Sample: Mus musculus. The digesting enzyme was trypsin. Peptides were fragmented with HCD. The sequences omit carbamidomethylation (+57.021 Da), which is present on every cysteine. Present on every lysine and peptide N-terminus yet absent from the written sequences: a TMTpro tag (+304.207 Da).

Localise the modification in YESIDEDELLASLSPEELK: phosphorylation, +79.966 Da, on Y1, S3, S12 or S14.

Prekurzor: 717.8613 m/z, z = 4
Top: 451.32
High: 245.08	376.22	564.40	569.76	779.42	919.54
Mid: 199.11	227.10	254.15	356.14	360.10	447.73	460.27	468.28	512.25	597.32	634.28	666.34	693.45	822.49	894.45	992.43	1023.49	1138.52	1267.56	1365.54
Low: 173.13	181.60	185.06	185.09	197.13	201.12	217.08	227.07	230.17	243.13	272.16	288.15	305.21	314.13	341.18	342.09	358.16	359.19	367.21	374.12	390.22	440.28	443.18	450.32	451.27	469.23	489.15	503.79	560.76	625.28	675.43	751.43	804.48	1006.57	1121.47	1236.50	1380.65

b1 at 468.28 and b2 at 597.32 will fit S3 but will not fit Y1. The signal assigned to b5 at 992.43, b6 at 1121.47 and b8 at 1365.54 is compatible with S3 and not with S12. Fits S3, not S14: b5 at 992.43, y6 at 1006.57 and b8 at 1365.54. Result: site S3, YES(ph)IDEDELLASLSPEELK.

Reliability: almost certain
Peaks accounted for: 451.32 -> y1, 564.40 -> y2, 693.45 -> y3, 822.49 -> y4, 919.54 -> y5, 460.27 -> y5++, 1006.57 -> y6, 503.79 -> y6++, 468.28 -> b1, 597.32 -> b2, 992.43 -> b5, 1121.47 -> b6, 1236.50 -> b7, 1365.54 -> b8, 675.43 -> y3-H2O, 804.48 -> y4-H2O, 451.27 -> y5-H2O++, 666.34 -> b3-H3PO4, 779.42 -> b4-H3PO4, 894.45 -> b5-H3PO4, 1023.49 -> b6-H3PO4, 1138.52 -> b7-H3PO4, 1267.56 -> b8-H3PO4, 1380.65 -> b9-H3PO4, 440.28 -> a1, 173.13 -> internal-SL-CO, 185.09 -> internal-SP, 199.11 -> internal-PE-CO, 201.12 -> internal-SL, 217.08 -> internal-DE-CO, 227.07 -> internal-DE-H2O, 227.10 -> internal-PE, 243.13 -> internal-EL, 245.08 -> internal-DE, 254.15 -> internal-LAS-H2O, 272.16 -> internal-LAS, 288.15 -> internal-SLS, 314.13 -> internal-SPE, 342.09 -> internal-DED-H2O, 356.14 -> internal-PEE, 358.16 -> internal-IDE, 359.19 -> internal-ASLS, 360.10 -> internal-DED, 374.12 -> internal-EDE, 443.18 -> internal-SPEE, 469.23 -> internal-PEEL, 489.15 -> internal-DEDE, 305.21 -> cleaved tag